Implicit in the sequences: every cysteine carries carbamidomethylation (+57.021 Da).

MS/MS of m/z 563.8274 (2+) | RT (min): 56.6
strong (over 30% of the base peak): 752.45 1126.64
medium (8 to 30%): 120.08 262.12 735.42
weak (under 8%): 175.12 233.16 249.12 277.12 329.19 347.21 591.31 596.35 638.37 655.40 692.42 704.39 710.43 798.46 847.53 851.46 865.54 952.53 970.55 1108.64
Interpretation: GGFIPGLRPGR (uncertain) / GGFIPGIRPGR (uncertain)
Precursor neutral mass: 1125.640 Da
Peak assignments for the first candidate: {"120.08": "imm. F", "175.12": "y1", "262.12": "b3", "329.19": "y3", "638.37": "y6-NH3", "655.40": "y6", "735.42": "y7-NH3", "752.45": "y7", "798.46": "b8", "865.54": "y8", "952.53": "b10", "1126.64": "p"}

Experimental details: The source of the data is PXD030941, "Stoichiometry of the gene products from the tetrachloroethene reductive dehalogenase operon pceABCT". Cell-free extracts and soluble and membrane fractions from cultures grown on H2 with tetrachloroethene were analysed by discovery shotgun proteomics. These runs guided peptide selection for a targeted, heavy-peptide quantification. Proteolytic enzyme: trypsin. These spectra were measured on Orbitrap Exploris 480.